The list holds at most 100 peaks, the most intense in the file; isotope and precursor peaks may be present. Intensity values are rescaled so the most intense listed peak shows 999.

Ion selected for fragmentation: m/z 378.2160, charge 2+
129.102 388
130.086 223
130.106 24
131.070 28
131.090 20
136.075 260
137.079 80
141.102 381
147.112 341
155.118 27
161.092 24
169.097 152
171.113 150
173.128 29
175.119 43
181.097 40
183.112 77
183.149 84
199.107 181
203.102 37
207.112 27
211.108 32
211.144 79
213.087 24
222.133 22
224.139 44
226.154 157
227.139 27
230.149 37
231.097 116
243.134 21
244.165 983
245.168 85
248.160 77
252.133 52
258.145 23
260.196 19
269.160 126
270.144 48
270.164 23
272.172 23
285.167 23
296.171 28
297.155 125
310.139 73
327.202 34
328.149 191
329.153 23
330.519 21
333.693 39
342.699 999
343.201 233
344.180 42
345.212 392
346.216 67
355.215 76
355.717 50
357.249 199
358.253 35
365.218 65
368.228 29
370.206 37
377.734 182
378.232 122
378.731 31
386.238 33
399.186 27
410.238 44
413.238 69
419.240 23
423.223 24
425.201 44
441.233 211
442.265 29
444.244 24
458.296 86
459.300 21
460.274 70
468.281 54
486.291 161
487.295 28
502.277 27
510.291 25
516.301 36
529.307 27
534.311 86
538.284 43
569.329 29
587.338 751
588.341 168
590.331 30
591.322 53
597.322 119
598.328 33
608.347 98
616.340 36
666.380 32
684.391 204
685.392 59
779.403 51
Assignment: APTELPK, high, 99%
Mods: none
Formula: C34H58N8O11
Monoisotopic mass: 754.4225 Da
Mass error: -6.7 ppm
Matched intensity: 68%
Cleavages seen: 6 of 6
Observed mass: 754.417 Da
Labelled peaks: y1-H2O = 129.102, y1-NH3 = 130.086, y1-H2O 13C = 130.106, y1-NH3 13C = 131.090, a2 = 141.102, y1 = 147.112, b2 = 169.097, int. PT-CO = 171.113, int. PT-H2O = 181.097, int. LP-CO = 183.149, int. PT = 199.107, int. TE-CO = 203.102, int. LP = 211.144, int. TE-H2O = 213.087, y2-H2O = 226.154, y2-NH3 = 227.139, int. TE = 231.097, int. EL = 243.134, y2 = 244.165, y2 13C = 245.168, b3-H2O = 252.133, b3 = 270.144, y5-H2O 2+ = 285.167, int. PTE-H2O = 310.139, int. PTE = 328.149, int. PTE 13C = 329.153, y6-H2O 2+ = 333.693, y6 2+ = 342.699, y6 2+ 13C = 343.201, int. TEL = 344.180, y3 = 357.249, y3 13C = 358.253, b4 = 399.186, int. PTEL = 441.233, y4-H2O = 468.281, y4 = 486.291, y4 13C = 487.295, int. PTELP = 538.284, y5-H2O = 569.329, y5 = 587.338, y5 13C = 588.341, y6-H2O = 666.380, y6 = 684.391, y6 13C = 685.392

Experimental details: The biological material was derived from Marchantia polymorpha. Enzyme used for proteolysis: trypsin. The instrument was Orbitrap Exploris 480, and the fragmentation method was HCD.